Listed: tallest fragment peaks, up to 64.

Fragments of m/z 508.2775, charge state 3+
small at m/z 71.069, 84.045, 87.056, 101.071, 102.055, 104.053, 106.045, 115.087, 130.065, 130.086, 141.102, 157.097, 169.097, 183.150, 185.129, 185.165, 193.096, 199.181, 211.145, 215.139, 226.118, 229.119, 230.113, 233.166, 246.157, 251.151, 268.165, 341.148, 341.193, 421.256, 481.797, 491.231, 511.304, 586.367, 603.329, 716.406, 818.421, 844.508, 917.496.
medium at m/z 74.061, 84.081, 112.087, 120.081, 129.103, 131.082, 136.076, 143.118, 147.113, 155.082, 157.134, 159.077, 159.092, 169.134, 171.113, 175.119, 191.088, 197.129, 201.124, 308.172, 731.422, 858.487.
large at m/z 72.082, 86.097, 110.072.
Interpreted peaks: 72.082: V immonium, 74.061: y1++, 84.081: K-NH3 immonium, 86.097: L/I immonium, 104.053: M immonium, 110.072: H immonium, 129.103: y1-H2O, 130.086: y1-NH3, 147.113: y1, 159.092: W immonium, 308.172: internal-GLH, 341.193: y3, 481.797: y10++, 511.304: y5
ID: WMATAPAALVGLHGK
Confidence in the match: 0.90
PTMs: none
Formula: C70H111N19O17S
Mass error: -1.3 ppm
Intensity explained: 43%
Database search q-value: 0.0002
Source protein: allantoinase (allB, A0ABY3YXI9)
Residues: 358-372
Protein's organism: Streptomyces rimosus
Stretches of unproven order: W1-A5, P6-V10, G11-L12, H13-G14

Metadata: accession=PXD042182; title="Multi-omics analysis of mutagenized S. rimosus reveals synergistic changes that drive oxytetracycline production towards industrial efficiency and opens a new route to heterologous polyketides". Source organism: Streptomyces rimosus subsp. rimosus. Experimental condition: material: cells. Cleavage enzyme: trypsin. Instrument for these spectra: Q Exactive HF. Fragment m/z values are singly charged equivalents where a charge could be assigned, and as recorded otherwise.